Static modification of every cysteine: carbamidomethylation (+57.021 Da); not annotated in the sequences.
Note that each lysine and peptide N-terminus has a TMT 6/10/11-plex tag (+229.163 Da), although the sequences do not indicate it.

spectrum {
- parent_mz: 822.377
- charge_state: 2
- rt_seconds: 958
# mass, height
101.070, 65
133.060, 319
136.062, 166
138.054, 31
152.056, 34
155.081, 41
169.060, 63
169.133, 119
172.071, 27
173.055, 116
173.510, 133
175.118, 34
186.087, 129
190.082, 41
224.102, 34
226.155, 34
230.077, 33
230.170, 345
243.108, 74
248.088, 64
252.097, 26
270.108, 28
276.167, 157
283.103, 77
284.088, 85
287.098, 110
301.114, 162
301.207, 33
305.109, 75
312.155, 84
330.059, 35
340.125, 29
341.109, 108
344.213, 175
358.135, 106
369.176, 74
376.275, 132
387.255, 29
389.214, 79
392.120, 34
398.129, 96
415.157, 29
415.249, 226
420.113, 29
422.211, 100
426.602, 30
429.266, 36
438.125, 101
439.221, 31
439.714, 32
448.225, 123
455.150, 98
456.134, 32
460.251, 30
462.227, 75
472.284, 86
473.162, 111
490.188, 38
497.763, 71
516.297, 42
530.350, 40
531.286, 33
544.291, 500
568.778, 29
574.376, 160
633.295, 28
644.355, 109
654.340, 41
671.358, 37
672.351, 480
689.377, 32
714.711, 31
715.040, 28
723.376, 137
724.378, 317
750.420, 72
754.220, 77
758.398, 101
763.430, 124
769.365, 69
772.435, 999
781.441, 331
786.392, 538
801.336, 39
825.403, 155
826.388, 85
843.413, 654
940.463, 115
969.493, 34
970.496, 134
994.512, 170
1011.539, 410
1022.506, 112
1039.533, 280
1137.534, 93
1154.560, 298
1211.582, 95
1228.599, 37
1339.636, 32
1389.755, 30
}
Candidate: NAEQNGPVDGQGDN (99%)
Mods: only the fixed ones
Formula: C62[13C]4H103N20[15N]O28
Calculated monoisotopic mass: 1642.7386 Da
Organism: Homo sapiens
Neutral mass: 1642.739 Da
Order not shown by the fragments: none
Peak labels:
  101.070 imm. Q
  133.060 y1+
  155.081 int. GP
  172.071 int. NG
  173.055 int. DG
  186.087 int. GQ
  230.077 y2-H2O+
  230.170 cleaved tag
  243.108 int. QN
  248.088 y2+
  287.098 y3-H2O+
  301.114 int. DGQ
  305.109 y3+
  312.155 int. PVD
  344.213 b1+
  358.135 int. DGQG
  369.176 int. GPVD
  387.255 a2+
  415.157 y4-H2O+
  415.249 b2+
  473.162 y5-NH3+
  490.188 y5+
  516.297 a3+
  544.291 b3+
  644.355 a4+
  654.340 b4-H2O+
  672.351 b4+
  758.398 a5+
  769.365 b5-NH3+
  786.392 b5+
  801.336 y8+
  825.403 b6-H2O+
  826.388 b6-NH3+
  843.413 b6+
  940.463 b7+
  1011.539 a8+
  1022.506 b8-NH3+
  1039.533 b8+
  1137.534 b9-NH3+
  1154.560 b9+
  1211.582 b10+
  1339.636 b11+

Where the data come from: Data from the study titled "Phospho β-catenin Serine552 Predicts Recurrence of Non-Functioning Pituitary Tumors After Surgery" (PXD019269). The material is from Homo sapiens. Sample details: material: pituitary tumour tissue; clinical group: non-functioning pituitary tumour; extract: TiO2 phosphopeptide enrichment; tmt channels: non-invasive/non-recurrent (126), invasive (127, 129), recurrent (130); fraction: bRPLC fraction 12. Proteolysis was carried out with trypsin. The peptide ions were fragmented by HCD; the mass spectrometer was LTQ Orbitrap.